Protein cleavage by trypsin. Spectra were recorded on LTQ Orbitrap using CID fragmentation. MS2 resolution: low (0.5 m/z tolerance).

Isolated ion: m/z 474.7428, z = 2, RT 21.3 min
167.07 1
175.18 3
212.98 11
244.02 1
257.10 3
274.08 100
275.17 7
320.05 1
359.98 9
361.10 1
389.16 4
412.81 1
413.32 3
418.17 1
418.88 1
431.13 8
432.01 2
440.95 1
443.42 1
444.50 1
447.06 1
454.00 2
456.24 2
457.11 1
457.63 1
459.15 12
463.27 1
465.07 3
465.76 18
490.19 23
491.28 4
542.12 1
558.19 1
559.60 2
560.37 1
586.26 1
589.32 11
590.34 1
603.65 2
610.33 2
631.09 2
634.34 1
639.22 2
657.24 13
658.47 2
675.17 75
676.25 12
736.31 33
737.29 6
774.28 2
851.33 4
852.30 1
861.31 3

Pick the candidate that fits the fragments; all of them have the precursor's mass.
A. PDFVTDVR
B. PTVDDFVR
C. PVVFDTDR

Answer: A
b and y ions matched: 13 for A, 6 for B and 5 for C.

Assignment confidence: 0.99
Ion assignments: 175.18 is y1, 212.98 is b2, 257.10 is y2-NH3, 274.08 is y2, 359.98 is b3, 361.10 is b3 isotope, 389.16 is y3, 431.13 is a4, 459.15 is b4, 465.76 is parent-H2O++, 490.19 is y4, 491.28 is y4 isotope, 589.32 is y5, 590.34 is y5 isotope, 657.24 is b6-H2O, 675.17 is b6, 676.25 is b6 isotope, 736.31 is y6, 737.29 is y6 isotope, 851.33 is y7, 852.30 is y7 isotope